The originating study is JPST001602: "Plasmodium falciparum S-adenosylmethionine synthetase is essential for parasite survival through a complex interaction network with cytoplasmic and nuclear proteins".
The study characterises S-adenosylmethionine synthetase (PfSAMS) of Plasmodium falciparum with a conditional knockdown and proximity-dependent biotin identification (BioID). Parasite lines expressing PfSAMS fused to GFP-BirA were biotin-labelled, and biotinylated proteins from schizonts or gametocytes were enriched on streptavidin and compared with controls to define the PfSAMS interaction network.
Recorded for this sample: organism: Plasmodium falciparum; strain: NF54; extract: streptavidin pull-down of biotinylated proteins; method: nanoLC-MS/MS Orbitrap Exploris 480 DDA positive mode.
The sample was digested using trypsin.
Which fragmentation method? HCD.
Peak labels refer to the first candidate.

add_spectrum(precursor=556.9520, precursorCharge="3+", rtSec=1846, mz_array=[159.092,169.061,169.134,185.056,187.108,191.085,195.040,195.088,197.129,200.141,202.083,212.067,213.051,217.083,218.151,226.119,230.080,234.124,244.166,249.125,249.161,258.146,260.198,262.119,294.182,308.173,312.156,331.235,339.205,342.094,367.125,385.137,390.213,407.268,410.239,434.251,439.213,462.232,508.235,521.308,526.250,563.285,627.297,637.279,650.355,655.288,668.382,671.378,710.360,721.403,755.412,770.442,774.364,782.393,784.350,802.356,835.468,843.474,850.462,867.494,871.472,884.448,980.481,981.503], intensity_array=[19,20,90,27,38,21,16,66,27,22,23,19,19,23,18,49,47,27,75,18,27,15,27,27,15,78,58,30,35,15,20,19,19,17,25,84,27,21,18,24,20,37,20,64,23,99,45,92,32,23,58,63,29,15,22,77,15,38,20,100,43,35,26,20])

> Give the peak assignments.
218.151,y2 +AK
331.235,y3 +L
671.378,y6 +DPQ
770.442,y7 +V
867.494,y8 +P
434.251,y8(2+)
195.088,b2 +GH
308.173,b3 +L
439.213,b4 +M
526.250,b5 +S
655.288,b6 +E
802.356,b7 +F
200.141,y2-H2O
850.462,y8-NH3
508.235,b5-H2O
637.279,b6-H2O
784.350,b7-H2O
627.297,a6
774.364,a7
312.156,int. PVD
339.205,int. PQL
410.239,int. PQLA
650.355,int. PVDPQL

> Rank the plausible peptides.
GHLMSEFPVDPQLAK
Confidence: very strong

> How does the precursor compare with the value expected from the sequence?
A theoretical m/z of 556.9520 puts the error at 0.0 ppm.

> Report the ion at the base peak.
The ion y8 gives the peak at m/z 867.494; it corresponds to the last 8 residues (PVDPQLAK), charge 1+.

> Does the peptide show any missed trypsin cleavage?
Zero.

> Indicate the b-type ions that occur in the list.
b2, b3, b4, b5, b6 and b7.